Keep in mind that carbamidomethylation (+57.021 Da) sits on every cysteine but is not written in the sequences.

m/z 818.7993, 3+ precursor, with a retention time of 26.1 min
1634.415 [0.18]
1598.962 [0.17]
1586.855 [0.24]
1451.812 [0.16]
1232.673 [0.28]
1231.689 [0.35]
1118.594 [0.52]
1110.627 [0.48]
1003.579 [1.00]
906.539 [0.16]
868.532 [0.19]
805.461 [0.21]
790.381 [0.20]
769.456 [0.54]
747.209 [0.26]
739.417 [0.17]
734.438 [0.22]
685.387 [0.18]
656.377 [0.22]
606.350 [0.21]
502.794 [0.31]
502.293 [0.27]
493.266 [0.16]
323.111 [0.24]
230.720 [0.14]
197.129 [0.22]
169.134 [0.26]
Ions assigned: 493.266 y5; 606.350 y6 +I; 734.438 y7 +K; 906.539 y9 +TA; 1003.579 y10 +P; 502.293 y10^2; 1118.594 y11 +D; 1231.689 y12 +I; 1586.855 y16; 656.377 b7; 769.456 b8 +I; 868.532 b9 +V; 1110.627 b12 +GNA; 1451.812 b15 +LID; 502.794 y10^2+i
Shortlist:
1) KLATGANIVGNALIDPTAKISSTAK (confidence 90%)
Modified residues: none
Formula: C107H188N30O35
Calculated mass: 2453.3853 Da
Intensity explained: 67%
Bonds covered: 11 of 24
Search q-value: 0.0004
Source protein: Mannose-1-phosphate guanyltransferase (PSA1, P41940)

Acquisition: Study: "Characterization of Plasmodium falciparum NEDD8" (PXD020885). Species: Saccharomyces cerevisiae. Sample conditions: strain: BY4741; material: anti-HA immunoprecipitate of cell lysate; genotype: rub1 deletion expressing HA-tagged yeast Rub1; treatment: anti-HA immunoprecipitation; medium: YPD; extract: in-gel tryptic digest. The proteins were cleaved with trypsin. Instrument = Q Exactive HF; fragmentation = HCD.